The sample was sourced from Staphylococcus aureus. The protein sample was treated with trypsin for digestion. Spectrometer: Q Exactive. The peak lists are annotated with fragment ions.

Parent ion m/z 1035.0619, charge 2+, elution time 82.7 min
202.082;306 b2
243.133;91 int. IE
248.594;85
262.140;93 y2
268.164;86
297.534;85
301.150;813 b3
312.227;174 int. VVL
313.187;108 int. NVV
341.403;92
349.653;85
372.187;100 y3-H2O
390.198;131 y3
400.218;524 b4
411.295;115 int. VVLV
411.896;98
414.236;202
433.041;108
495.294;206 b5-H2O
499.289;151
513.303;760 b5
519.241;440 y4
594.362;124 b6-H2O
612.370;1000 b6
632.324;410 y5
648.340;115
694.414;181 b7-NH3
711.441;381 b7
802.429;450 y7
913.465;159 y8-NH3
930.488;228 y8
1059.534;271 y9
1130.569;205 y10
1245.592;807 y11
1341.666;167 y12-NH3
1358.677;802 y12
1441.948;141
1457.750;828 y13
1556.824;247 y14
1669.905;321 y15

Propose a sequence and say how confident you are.
SNVVLVVIDAEQGIIEQDK
Est. probability: 0.99

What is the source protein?
GTPase Der (der, P64059), residues 258 to 276.